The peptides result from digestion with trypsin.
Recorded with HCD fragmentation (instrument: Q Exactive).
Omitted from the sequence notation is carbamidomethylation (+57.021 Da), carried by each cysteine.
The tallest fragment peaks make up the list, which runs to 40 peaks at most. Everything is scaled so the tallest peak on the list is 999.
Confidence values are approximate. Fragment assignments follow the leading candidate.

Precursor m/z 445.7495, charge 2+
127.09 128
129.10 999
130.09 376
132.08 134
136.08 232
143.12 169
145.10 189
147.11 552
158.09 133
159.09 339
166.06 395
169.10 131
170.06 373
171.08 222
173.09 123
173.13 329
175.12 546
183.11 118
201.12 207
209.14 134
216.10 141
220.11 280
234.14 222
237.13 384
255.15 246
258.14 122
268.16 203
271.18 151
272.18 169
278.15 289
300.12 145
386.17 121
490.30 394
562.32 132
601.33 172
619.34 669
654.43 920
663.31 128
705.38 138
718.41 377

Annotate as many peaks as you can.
[(145.10, "a2+"), (158.09, "y1-NH3+"), (173.09, "b2+"), (175.12, "y1+"), (271.18, "y2-NH3+"), (490.30, "y4+"), (601.33, "y5-H2O+"), (619.34, "y5+"), (718.41, "y6+")]

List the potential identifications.
ATVETTLR
Confidence: secure, 98%
Alternatives: nothing close